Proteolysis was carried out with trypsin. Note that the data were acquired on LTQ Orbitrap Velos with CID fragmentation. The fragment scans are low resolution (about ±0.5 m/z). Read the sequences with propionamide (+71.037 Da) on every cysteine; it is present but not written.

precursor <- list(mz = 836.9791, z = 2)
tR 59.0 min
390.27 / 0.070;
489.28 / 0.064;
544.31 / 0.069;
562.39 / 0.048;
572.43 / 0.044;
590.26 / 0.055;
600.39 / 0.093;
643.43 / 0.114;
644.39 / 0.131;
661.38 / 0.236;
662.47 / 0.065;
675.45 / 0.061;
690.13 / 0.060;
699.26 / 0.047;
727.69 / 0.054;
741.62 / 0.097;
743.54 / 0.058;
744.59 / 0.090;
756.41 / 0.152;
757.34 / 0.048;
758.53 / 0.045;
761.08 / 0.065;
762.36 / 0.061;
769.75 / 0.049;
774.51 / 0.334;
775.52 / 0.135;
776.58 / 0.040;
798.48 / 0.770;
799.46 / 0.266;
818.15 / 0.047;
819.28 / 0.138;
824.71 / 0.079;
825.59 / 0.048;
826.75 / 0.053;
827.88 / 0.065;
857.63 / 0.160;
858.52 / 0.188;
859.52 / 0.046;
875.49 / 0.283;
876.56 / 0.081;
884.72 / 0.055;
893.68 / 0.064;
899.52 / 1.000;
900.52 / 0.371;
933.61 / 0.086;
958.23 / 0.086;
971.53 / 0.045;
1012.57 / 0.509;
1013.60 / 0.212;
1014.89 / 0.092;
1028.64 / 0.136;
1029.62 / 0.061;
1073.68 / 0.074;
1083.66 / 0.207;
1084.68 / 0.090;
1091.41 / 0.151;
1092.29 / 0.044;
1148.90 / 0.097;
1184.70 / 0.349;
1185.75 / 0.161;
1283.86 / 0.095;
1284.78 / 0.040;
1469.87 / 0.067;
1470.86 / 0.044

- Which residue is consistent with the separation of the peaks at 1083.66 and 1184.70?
  The difference is 101.04, which corresponds to threonine (T), residue mass 101.05.

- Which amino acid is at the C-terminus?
  That is lysine (K).

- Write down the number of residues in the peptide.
  16 residues long.

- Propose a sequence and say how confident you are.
  YILVTAITPTPLGEGK
Confidence: very high, 99%

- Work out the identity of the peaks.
  899.52 is y9 | 798.48 is y8 | 1012.57 is y10 | 900.52 is y9 13C | 1184.70 is y12 | 774.51 is b7 | 875.49 is b8 | 799.46 is y8 13C | 661.38 is b6 | 1013.60 is y10 13C | 1083.66 is y11 | 1185.75 is y12 13C | 857.63 is b8-H2O | 756.41 is b7-H2O | 775.52 is b7 13C | 644.39 is b6-NH3 | 643.43 is b6-H2O | 1283.86 is b12 or y13 | 600.39 is y6 | 1084.68 is y11 13C | 876.56 is b8 13C | 1073.68 is b10 | 1469.87 is b14 | 662.47 is b6 13C | 489.28 is b4 | 590.26 is b5 | 562.39 is a5 | 757.34 is b7-H2O 13C | 572.43 is b5-H2O | 1470.86 is b14 13C